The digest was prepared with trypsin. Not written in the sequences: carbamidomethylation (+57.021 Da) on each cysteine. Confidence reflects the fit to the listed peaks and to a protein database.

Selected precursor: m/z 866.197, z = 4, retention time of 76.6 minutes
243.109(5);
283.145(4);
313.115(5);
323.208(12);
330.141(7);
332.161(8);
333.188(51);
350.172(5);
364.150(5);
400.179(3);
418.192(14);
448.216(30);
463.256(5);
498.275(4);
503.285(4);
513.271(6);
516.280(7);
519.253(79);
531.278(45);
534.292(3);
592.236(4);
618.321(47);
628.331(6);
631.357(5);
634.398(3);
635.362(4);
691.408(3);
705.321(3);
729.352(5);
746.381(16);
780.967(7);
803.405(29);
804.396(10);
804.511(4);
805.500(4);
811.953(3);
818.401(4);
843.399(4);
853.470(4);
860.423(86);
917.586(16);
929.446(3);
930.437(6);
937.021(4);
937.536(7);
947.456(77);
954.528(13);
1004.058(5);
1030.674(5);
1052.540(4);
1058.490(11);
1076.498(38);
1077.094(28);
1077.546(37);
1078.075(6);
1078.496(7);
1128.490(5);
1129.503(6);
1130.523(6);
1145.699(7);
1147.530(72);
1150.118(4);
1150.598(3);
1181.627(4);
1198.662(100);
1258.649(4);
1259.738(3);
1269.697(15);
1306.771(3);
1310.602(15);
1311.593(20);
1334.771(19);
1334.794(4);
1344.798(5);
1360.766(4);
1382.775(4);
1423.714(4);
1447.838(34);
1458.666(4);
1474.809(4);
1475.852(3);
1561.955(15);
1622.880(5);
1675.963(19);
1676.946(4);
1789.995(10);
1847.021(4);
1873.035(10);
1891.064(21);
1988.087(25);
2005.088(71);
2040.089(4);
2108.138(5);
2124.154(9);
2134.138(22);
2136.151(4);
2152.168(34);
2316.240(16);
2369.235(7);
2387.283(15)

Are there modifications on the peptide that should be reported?
No modifications to list.

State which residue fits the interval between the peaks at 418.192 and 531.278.
The gap amounts to 113.086; the matching residue is leucine or isoleucine (L/I) at residue mass 113.084.

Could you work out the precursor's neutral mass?
The calculation (m/z − 1.00728) × 4 returns 3460.759 Da.

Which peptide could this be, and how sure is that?
SSKDLPPKTPLGLLLDNTNFYAESGGQVADTGR, probability 99%

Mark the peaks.
GGQ internal 243.11; PPK internal 323.21; NTN internal 330.14; y3 333.19; YAE internal 364.15; b4-H2O 400.18; b4 418.19; y4 448.22; a5 503.29; b5-H2O 513.27; y5 519.25; b5 531.28; y6 618.32; b6 628.33; PPKTPL internal 634.40; y7-NH3 729.35; y7 746.38; b15++ 780.97; y8 803.41; y9-NH3 843.40; y9 860.42; y10-H2O 929.45; y10-NH3 930.44; b18-H2O++ 937.02; y10 947.46; b9 954.53; y11-H2O 1058.49; y11 1076.50; b31+++ 1077.55; y12 1147.53; a13 1306.77; y13 1310.60; b13 1334.77; b16 1675.96; b17 1790.00; b18-H2O 1873.04; b18 1891.06; b19-NH3 1988.09; b19 2005.09; b20 2152.17; b22-NH3 2369.24
Looks chimeric with: TTFLAPGTQWVGNIVK/2 at m/z 866.47, with b3 350.17; b4 463.26; b5 534.29; y11 1198.66; y12 1269.70; y13 1382.78